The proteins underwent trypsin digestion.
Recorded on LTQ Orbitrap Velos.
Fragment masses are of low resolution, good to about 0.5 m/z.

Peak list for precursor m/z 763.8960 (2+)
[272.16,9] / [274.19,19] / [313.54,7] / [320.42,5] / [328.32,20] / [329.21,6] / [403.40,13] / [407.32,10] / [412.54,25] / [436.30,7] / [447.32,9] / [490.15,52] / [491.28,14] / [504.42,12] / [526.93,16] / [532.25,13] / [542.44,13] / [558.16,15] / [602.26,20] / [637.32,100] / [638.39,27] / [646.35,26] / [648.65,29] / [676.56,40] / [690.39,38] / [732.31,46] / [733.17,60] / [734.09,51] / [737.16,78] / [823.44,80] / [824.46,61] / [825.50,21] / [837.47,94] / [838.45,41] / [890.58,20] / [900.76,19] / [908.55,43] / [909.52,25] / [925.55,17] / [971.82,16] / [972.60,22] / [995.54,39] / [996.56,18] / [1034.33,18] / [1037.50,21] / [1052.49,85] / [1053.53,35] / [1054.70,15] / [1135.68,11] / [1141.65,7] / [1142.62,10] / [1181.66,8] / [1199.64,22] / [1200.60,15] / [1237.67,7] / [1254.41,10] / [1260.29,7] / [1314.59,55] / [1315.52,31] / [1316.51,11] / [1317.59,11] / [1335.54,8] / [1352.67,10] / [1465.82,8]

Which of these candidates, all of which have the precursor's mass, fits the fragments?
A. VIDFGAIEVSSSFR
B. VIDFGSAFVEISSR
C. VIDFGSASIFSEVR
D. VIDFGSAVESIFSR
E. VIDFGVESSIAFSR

Final answer: C, VIDFGSASIFSEVR. Matching the b and y ions to the spectrum gives 8 for A, 11 for B, 17 for C, 11 for D and 8 for E.

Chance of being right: 99%
Marked peaks:
274.19	y2+
328.32	b3+
403.40	y3+
447.32	a4+
490.15	y4+
491.28	y4+ iso1
526.93	y10++
532.25	b5+
602.26	b6-NH3+
637.32	y5+
638.39	y5+ iso1
690.39	b7+
837.47	y7+
838.45	y7+ iso1
890.58	b9+
908.55	y8+
909.52	y8+ iso1
995.54	y9+
996.56	y9+ iso1
1037.50	b10+
1052.49	y10+
1053.53	y10+ iso1
1181.66	y11-H2O+
1199.64	y11+
1200.60	y11+ iso1
1314.59	y12+
1315.52	y12+ iso1
1352.67	b13+